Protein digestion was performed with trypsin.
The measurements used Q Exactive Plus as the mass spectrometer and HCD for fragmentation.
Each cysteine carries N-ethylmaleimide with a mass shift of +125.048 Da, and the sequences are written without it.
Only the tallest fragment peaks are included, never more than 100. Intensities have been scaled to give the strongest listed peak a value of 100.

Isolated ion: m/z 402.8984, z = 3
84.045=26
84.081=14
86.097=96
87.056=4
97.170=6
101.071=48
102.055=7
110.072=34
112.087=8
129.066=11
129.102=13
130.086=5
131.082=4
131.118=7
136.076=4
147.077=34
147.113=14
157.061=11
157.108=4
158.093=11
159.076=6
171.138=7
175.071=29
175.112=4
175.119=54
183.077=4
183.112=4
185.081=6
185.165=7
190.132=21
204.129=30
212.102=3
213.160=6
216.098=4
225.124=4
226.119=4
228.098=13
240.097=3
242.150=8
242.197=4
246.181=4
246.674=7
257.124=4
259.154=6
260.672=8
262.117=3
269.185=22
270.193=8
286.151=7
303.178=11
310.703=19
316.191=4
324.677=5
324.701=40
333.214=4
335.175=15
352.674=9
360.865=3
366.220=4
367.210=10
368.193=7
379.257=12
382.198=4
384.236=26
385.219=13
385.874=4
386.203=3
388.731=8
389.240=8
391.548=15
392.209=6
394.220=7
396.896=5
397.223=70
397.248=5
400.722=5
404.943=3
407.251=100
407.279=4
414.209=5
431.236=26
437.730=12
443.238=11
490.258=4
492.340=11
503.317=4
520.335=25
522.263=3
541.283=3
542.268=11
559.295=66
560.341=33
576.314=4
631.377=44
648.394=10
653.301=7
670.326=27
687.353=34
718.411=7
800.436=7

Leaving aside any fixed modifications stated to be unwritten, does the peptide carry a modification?
No, nothing to report.

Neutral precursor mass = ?
The calculation (m/z − 1.00728) × 3 returns 1205.673 Da.

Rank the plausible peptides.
{"RLHLQQQQR": 0.99}

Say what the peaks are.
- immonium Q-NH3, 84.05
- immonium L/I, 86.10
- immonium Q, 101.07
- immonium H, 110.07
- immonium R-NH3, 112.09
- y_1-H2O, 157.11
- y_1-NH3, 158.09
- y_1, 175.12
- b_3^2, 204.13
- int LQ, 242.15
- a_2, 242.20
- int QQ, 257.12
- b_4^2, 260.67
- b_2, 270.19
- y_2-NH3, 286.15
- y_2, 303.18
- b_5-NH3^2, 316.19
- b_5^2, 324.70
- a_3, 379.26
- b_6^2, 388.73
- b_3-H2O, 389.24
- y_6-NH3^2, 392.21
- parent-H2O^3, 396.90
- parent-NH3^3, 397.22
- y_6^2, 400.72
- b_3, 407.25
- y_3-NH3, 414.21
- y_3, 431.24
- a_4, 492.34
- b_4, 520.34
- y_4-H2O, 541.28
- y_4-NH3, 542.27
- y_4, 559.30
- b_5, 648.39
- y_5-NH3, 670.33
- y_5, 687.35
- y_6, 800.44

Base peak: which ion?
The identity of the m/z 407.251 peak is b_3: the first 3 residues (RLH), charge 1+.

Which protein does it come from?
Nucleoporin Nup188 (Nup188, A0A0B4K859), residues 1765 to 1773.

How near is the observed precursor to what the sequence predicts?
The expected m/z is 402.8987, making the error -0.6 ppm.